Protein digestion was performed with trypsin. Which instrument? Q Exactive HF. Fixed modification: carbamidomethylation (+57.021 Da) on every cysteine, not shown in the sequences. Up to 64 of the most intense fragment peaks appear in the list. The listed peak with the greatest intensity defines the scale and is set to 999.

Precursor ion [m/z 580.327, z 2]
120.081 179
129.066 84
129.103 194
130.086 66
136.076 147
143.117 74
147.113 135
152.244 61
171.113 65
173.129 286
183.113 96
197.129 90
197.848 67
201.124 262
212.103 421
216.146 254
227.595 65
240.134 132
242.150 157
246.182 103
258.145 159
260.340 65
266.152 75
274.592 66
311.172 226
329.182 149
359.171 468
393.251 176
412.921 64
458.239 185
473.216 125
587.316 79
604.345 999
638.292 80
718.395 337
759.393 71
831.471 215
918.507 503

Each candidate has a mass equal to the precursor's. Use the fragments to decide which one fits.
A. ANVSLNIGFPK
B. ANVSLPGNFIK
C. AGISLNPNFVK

Candidate C: AGISLNPNFVK. Match counts for b and y ions: 1 for A, 1 for B and 10 for C.

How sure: 0.99
Matched peaks: 120.081 imm F, 129.066 b2, 129.103 y1-H2O, 130.086 y1-NH3, 143.117 internal GI-CO, 147.113 y1, 171.113 internal GI, 173.129 internal IS-CO, 183.113 internal IS-H2O, 201.124 internal IS, 212.103 internal NP, 240.134 internal GIS-H2O, 242.150 b3, 246.182 y2, 258.145 internal GIS, 311.172 b4-H2O, 329.182 b4, 359.171 internal PNF, 393.251 y3, 458.239 internal PNFV, 473.216 internal NPNF, 587.316 y5-NH3, 604.345 y5, 718.395 y6, 831.471 y7, 918.507 y8